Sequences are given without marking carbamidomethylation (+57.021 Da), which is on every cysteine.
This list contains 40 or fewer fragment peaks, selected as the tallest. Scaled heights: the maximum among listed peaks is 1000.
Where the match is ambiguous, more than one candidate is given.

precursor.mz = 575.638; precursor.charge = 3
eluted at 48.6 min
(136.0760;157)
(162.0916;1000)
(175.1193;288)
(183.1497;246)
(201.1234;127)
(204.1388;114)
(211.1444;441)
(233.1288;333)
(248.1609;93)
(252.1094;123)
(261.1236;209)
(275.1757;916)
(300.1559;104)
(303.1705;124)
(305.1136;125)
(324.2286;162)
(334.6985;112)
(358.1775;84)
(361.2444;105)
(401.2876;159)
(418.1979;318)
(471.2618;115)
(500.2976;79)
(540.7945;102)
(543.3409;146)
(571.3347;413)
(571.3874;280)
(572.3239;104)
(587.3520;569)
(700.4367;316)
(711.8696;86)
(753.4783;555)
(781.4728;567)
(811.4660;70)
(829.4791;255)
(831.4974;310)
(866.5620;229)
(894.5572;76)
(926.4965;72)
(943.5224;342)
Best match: [Delta:H(2)C(2)]-LYDLNHNEIGELIR
ID confidence: strong, 85%
Could also be: none found
Modifications: an acetaldehyde adduct on the N-terminus | Calculated mass: 1723.8893 Da | Share of listed intensity explained: 39% | Cleavages seen: 9 of 13 | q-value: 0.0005 | From protein: U5 small nuclear ribonucleoprotein 200 kDa helicase (SNRNP200, O75643) | Protein positions: 1153-1166 | Protein's organism: Homo sapiens | Measured neutral mass: 1723.892 Da
Fragment assignments: [(275.18, "a2"), (587.35, "y5"), (943.52, "y8"), (418.20, "b3"), (700.44, "y6"), (175.12, "y1"), (829.48, "y7"), (401.29, "y3"), (136.08, "imm Y"), (303.17, "b2"), (300.16, "int(EIG)"), (540.79, "y9(2+)"), (711.87, "y12(2+)"), (926.50, "y8-NH3"), (811.47, "y7-H2O")]

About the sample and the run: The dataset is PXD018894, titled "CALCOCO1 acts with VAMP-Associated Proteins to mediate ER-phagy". The sample analysed here came from Homo sapiens. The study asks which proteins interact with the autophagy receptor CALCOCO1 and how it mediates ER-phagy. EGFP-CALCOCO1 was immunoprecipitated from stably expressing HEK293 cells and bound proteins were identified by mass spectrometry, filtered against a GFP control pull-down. Recorded for this sample: strain: Flp-In T-REx HEK293; material: cell lysate; genotype: stable expression of EGFP-CALCOCO1; treatment: bait: EGFP-CALCOCO1; extract: GFP immunoprecipitate. Digestion: trypsin. The instrument in this experiment was Q Exactive; ions were fragmented by HCD.